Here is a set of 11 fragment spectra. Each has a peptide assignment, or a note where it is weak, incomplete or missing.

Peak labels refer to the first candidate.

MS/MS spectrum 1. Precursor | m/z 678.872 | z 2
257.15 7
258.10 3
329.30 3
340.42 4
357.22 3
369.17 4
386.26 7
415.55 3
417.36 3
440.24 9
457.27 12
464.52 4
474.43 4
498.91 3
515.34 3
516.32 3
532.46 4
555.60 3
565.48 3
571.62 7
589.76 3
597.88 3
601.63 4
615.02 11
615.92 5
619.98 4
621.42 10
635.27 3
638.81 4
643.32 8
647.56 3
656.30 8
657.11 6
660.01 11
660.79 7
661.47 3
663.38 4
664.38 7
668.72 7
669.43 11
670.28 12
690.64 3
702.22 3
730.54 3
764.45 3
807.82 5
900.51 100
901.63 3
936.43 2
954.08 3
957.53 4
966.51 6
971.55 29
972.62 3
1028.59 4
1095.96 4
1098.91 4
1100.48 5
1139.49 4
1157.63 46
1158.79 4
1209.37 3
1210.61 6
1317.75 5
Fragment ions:
474.43	y4
900.51	y8
971.55	y9 +A
1157.63	y11 +GE
615.02	y12++ +A
257.15	b3 +(+57.02)-AAG
386.26	b4 +E
440.24	b5-NH3
966.51	b10-H2O
457.27	b5 or y4-NH3
901.63	y8 13C
972.62	y9 13C
1158.79	y11 13C
Best match: (+57.02)-AAGEAPIESTILK
P(correct): 60%

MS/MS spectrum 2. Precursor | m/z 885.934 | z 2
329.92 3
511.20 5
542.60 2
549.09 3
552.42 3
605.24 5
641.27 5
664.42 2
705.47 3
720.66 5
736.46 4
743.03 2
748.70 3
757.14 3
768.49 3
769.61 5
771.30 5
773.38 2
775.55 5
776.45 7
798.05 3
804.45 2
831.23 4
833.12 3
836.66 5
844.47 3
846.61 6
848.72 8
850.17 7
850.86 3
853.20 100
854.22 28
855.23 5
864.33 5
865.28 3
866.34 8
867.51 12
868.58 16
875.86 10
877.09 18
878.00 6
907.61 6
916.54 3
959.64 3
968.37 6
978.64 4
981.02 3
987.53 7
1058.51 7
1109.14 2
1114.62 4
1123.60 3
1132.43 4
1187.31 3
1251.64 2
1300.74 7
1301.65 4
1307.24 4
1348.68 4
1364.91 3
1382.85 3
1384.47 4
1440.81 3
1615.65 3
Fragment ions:
511.20	y4
916.54	y7 +FEE
987.53	y8 +A
1058.51	y9 +A
1300.74	y11 +NQ
743.03	y13++ +AL
1301.65	y11 13C
Best match: AVDALNQAAFEEAHQR with an M+1 precursor
P(correct): 85%
Monoisotopic mass: 1768.8493 Da
Share of listed intensity explained: 9%
Protein: Uncharacterized protein (M408DRAFT_12904, A0A0C2WTB0)
Position in protein: 30-45

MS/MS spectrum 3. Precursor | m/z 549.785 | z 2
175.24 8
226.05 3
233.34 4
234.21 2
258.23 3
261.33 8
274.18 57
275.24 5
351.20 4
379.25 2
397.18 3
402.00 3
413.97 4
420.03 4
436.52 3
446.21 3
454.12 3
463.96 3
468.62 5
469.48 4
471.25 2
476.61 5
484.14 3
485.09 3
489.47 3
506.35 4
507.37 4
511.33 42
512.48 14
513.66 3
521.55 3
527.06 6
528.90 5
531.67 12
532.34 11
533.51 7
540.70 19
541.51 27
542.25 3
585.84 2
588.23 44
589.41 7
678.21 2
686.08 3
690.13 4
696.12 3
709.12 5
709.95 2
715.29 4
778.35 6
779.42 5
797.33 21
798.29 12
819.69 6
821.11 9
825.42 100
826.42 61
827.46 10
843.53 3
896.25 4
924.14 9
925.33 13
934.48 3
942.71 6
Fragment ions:
175.24	y1 +R
274.18	y2 +V
588.23	y5 +GQE
261.33	b2 +FL
511.33	b4 +ID(+21.98)
825.42	b7 +GQE
934.48	y8-NH3
233.34	a2
540.70	precursor-H2O++
512.48	b4 13C
589.41	y5 13C
826.42	b7 13C
Best match: FLIDGQEVR with a sodium ion in place of a proton (+21.982 Da) (unlocalised)
P(correct): 90%
Protein: Glycoside hydrolase family 16 protein (M408DRAFT_114310, A0A0C2XKC0)
Position in protein: 199-207

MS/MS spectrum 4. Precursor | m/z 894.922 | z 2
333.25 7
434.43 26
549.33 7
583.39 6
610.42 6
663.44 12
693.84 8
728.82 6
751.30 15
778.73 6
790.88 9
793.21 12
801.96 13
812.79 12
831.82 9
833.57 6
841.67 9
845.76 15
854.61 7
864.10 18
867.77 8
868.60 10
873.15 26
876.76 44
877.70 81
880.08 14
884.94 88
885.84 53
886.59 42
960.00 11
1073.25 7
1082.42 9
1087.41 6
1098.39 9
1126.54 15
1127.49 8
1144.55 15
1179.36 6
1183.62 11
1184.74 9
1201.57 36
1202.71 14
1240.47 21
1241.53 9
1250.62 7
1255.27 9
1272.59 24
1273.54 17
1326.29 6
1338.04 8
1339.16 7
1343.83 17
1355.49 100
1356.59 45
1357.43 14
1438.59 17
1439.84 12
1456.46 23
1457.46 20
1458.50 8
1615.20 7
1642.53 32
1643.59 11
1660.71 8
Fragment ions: -
Best match: unassigned

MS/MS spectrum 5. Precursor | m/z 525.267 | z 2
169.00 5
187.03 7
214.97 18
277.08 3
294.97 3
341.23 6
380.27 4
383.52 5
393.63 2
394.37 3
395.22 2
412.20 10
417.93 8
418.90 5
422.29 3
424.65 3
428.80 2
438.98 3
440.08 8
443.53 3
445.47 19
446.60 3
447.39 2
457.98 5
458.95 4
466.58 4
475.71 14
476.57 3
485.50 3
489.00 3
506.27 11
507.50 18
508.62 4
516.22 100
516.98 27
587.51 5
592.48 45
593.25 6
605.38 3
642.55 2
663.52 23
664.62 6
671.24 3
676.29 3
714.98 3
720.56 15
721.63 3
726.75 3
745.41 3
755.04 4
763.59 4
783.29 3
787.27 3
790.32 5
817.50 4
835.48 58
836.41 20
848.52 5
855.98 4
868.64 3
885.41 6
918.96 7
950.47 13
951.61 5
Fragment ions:
445.47	y4
592.48	y5 +F
663.52	y6 +A
720.56	y7 +G
835.48	y8 +N(+0.98)
950.47	y9 +D
475.71	y9++
214.97	b2 +VD
605.38	b6
676.29	b7 +A
790.32	b8 +N
885.41	b9-H2O
516.22	precursor-H2O++
446.60	y4 13C
664.62	y6 13C
721.63	y7 13C
836.41	y8 13C
951.61	y9 13C
Best match: VDN(+0.98)GAFANLK
P(correct): 99%
Monoisotopic mass: 1048.5189 Da
Share of listed intensity explained: 61%

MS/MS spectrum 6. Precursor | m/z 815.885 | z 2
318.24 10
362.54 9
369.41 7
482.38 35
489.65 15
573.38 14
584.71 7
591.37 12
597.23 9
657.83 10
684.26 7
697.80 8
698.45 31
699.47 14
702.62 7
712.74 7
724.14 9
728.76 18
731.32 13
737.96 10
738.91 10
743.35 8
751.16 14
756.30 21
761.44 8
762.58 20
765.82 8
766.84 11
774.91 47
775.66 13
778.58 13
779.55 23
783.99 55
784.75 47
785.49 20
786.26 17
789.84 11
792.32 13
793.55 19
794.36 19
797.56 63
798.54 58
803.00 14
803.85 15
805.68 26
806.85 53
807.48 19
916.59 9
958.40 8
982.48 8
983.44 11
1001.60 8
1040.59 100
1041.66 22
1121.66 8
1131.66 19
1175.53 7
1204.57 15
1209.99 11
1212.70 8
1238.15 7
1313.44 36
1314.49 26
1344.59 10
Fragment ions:
369.41	y3 +GHR
482.38	y4 +L
698.45	y6 +TD
797.56	y7 +V
983.44	y8 +W
1040.59	y9 +G
1212.70	y11 +GD
318.24	b2 +(+57.02)-LM(+15.99)
591.37	b5 +TGD
573.38	b5-H2O
1121.66	a10
806.85	precursor-H2O++
699.47	y6 13C
1041.66	y9 13C
Best match: (+57.02)-LM(+15.99)TGDGWVTDLGHR
P(correct): 80%

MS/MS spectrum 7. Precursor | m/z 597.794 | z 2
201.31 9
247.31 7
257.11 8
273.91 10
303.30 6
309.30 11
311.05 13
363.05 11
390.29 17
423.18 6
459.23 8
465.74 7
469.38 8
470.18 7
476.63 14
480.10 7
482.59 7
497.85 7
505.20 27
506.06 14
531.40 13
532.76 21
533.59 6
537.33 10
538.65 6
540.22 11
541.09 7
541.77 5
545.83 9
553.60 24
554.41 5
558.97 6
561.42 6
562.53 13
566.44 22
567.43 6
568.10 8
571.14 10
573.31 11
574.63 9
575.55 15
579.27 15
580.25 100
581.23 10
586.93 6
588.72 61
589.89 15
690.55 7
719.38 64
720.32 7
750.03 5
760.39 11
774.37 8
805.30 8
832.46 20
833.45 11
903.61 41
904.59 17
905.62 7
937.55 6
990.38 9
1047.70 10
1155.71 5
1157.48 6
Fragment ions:
303.30	y3 +AGR
390.29	y4 +S
505.20	y5 +D
719.38	y7 +DV
832.46	y8 +L
903.61	y9 +A
990.38	y10 +S
363.05	b3 +(+57.02)-FSA
690.55	b6 +LDV
805.30	b7 +D
573.31	b5-H2O
588.72	precursor-H2O++
720.32	y7 13C
833.45	y8 13C
904.59	y9 13C
Best match: (+57.02)-FSALDVDSAGR
P(correct): 65%

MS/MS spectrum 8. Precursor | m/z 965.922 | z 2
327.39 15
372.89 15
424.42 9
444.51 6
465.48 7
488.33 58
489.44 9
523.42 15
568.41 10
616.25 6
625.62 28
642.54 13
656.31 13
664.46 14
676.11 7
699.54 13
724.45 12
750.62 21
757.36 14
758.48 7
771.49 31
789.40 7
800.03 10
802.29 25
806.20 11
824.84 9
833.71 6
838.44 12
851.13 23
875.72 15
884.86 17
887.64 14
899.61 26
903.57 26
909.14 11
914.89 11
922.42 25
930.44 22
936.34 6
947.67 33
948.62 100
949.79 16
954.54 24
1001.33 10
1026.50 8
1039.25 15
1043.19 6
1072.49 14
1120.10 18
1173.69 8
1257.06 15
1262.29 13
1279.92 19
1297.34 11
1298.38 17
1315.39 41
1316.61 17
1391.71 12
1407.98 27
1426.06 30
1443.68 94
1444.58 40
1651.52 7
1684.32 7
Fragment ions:
488.33	y4
616.25	y5 +Q
887.64	y8 +EAA
1001.33	y9 +N
1072.49	y10 +A
930.44	b9
1173.69	b11 +NE
1315.39	b13 +AA
1443.68	b14 +Q
899.61	b17++ +PQE
656.31	b6-H2O
1026.50	b10-H2O
1651.52	b16-NH3
489.44	y4 13C
1444.58	b14 13C
Best match: EATDKENAANEAAQPQED
P(correct): 99%
Monoisotopic mass: 1929.8188 Da
Share of listed intensity explained: 31%
Protein: RanBD1 domain-containing protein (M408DRAFT_116227, A0A0C3AYM2)
Position in protein: 189-206

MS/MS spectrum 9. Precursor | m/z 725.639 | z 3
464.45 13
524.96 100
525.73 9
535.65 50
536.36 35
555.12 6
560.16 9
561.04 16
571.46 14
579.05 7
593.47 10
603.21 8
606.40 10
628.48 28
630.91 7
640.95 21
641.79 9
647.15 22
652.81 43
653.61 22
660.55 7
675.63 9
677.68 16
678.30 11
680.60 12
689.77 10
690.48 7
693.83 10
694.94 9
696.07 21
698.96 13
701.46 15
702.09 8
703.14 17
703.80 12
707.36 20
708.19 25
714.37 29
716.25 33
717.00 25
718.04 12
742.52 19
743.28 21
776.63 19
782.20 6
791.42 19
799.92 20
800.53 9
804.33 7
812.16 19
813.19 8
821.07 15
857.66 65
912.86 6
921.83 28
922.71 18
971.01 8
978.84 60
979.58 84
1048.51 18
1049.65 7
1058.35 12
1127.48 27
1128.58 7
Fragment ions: -
Best match: none found

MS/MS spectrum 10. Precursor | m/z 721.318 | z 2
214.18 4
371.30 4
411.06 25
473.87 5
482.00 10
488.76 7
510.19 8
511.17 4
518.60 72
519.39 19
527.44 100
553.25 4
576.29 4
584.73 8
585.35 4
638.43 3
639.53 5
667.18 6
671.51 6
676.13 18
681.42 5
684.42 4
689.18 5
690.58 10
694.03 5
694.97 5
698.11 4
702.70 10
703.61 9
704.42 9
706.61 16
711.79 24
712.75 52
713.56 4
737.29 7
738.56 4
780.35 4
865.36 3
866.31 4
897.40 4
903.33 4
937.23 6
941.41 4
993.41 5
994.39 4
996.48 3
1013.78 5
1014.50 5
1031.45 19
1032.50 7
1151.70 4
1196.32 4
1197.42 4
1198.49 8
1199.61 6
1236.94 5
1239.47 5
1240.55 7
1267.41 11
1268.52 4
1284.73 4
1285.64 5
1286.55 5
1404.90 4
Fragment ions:
676.13	y6
903.33	y8 +QV
1031.45	y9 +Q
584.73	y10++ +D(+21.98)
411.06	b3 +SWD(+21.98)
667.18	b5 +QQ
1196.32	b10
1267.41	b11 +A
1014.50	y9-NH3
866.31	a7
1239.47	a11
712.75	precursor-H2O++
1032.50	y9 13C
1268.52	b11 13C
Best match: SWDQQVQAAC(+57.02)AR with a sodium ion in place of a proton (+21.982 Da) (unlocalised)
P(correct): 90%
Protein: Glycoside hydrolase family 5 protein (M408DRAFT_327240, A0A0C2XSA6)
Position in protein: 302-313

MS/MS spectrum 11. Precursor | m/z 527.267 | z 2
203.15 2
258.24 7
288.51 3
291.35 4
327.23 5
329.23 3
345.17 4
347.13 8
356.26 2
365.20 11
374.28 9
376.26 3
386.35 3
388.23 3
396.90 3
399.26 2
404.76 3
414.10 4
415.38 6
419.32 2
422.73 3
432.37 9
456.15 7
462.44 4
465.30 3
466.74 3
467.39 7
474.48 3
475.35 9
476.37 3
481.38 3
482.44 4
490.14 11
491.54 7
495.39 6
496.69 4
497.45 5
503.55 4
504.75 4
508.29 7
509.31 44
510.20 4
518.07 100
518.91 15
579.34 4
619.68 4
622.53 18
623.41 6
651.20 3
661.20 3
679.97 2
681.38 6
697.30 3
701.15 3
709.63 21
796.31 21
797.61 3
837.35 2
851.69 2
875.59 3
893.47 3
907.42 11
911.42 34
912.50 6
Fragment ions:
374.28	y4
475.35	y5 +T
622.53	y6 +F
709.63	y7 +S
796.31	y8 +S
911.42	y9 +D
258.24	b3 +AAD
345.17	b4 +S
432.37	b5 +S
579.34	b6 +F
907.42	b10
356.26	y4-H2O
893.47	y9-H2O
327.23	b4-H2O
518.07	precursor-H2O++
476.37	y5 13C
623.41	y6 13C
912.50	y9 13C
Best match: AADSSFTGGLK
P(correct): 99%
Monoisotopic mass: 1052.5138 Da
Share of listed intensity explained: 53%
Protein: Glycoside hydrolase family 128 protein (M408DRAFT_326147, A0A0C3BPP9)
Position in protein: 159-169

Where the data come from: This one is from Serendipita vermifera MAFF 305830. Digestion protease: trypsin. Low-resolution MS/MS; allow 0.5 m/z on fragment masses.